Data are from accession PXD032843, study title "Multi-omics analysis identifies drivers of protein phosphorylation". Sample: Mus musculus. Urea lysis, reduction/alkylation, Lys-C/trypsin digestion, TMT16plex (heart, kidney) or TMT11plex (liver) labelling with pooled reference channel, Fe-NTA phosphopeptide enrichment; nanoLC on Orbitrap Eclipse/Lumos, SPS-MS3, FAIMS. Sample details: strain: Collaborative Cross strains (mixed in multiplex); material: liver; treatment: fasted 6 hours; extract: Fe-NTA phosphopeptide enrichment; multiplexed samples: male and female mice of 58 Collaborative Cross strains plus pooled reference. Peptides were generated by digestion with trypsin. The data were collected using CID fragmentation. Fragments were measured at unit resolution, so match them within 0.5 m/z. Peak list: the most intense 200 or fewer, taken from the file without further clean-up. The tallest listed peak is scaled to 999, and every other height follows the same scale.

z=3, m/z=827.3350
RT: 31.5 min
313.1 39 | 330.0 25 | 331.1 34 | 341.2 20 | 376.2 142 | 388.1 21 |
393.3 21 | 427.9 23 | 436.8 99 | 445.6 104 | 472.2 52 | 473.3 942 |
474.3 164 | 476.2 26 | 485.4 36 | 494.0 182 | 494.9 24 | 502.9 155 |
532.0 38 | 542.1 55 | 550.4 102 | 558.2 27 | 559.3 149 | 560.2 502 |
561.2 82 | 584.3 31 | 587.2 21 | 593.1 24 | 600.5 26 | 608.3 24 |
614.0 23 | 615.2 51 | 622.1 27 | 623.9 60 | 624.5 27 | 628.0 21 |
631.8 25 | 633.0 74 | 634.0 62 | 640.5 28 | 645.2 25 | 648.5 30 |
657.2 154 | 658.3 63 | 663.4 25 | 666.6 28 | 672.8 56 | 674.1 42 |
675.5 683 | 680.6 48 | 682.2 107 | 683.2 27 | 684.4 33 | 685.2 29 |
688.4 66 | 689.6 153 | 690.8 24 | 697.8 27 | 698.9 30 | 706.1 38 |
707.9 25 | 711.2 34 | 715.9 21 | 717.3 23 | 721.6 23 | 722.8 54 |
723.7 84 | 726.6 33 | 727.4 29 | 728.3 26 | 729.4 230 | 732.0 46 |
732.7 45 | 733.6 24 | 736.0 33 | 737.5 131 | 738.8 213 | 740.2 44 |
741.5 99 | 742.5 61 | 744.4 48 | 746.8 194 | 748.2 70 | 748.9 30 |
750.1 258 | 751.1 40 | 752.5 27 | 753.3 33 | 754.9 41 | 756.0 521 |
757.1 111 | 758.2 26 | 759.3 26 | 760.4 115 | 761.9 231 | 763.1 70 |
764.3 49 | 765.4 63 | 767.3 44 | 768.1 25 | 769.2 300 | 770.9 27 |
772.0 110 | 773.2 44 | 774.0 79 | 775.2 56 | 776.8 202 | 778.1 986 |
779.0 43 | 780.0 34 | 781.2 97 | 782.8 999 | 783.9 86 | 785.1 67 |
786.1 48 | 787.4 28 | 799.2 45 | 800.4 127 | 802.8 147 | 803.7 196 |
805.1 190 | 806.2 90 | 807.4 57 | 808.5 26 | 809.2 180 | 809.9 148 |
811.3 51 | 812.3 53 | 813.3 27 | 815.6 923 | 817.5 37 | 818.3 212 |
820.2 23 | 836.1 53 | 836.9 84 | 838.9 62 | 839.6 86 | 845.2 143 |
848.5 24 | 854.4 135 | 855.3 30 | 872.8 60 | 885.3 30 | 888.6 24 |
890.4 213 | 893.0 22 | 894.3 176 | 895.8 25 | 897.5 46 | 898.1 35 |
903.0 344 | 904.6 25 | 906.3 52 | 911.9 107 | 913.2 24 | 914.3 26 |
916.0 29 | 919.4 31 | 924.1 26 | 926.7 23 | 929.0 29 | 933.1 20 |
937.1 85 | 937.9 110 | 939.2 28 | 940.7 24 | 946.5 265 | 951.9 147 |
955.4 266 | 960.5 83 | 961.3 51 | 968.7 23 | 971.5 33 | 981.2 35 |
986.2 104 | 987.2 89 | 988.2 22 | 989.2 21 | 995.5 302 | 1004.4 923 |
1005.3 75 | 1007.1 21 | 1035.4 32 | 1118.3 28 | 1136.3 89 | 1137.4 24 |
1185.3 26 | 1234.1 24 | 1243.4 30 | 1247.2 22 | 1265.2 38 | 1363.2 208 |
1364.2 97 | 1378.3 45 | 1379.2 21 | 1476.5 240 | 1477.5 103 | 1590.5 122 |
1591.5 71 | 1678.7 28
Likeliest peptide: [TMT6plex]-SAS[Phospho]S[Phospho]DTS[Phospho]EELNSQDSPK[TMT6plex]
Probability: 0.30
Lower-ranked matches: [TMT6plex]-SAS[Phospho]SDT[Phospho]S[Phospho]EELNSQDSPK[TMT6plex] 0.15; [TMT6plex]-SASS[Phospho]DT[Phospho]S[Phospho]EELNSQDSPK[TMT6plex] 0.15; [TMT6plex]-SAS[Phospho]S[Phospho]DT[Phospho]SEELNSQDSPK[TMT6plex] 0.10
Positional isomers that this scan does not fully resolve.
Measured neutral mass: 2478.983 Da
Annotated peaks (best match): 376.2 (y_1); 473.3 (y_2); 560.2 (y_3); 675.5 (y_4); 890.4 (y_6); 502.9 (y_7(2+)); 559.3 (y_8(2+)); 772.0 (y_11(2+)); 388.1 (b_2); 1363.2 (b_9); 682.2 (b_9(2+)); 1476.5 (b_10); 738.8 (b_10(2+)); 1590.5 (b_11); 839.6 (b_12(2+)); 903.0 (b_13(2+)); 550.4 (y_8-H2O(2+)); 1136.3 (b_8-H3PO4); 689.6 (b_10-H3PO4(2+)); 746.8 (b_11-H3PO4(2+)); 854.4 (b_13-H3PO4(2+)); 894.3 (b_13-H2O(2+)); 911.9 (b_14-H3PO4(2+)); 951.9 (b_14-H2O(2+)); 955.4 (b_15-H3PO4(2+)); 995.5 (b_15-H2O(2+)); 809.2 (a_5); 1004.4 (y_7 or b_15(2+)); 474.3 (y_2 13C); 561.2 (y_3 13C); 1137.4 (b_8-H3PO4 13C); 1364.2 (b_9 13C); 1477.5 (b_10 13C); 1591.5 (b_11 13C)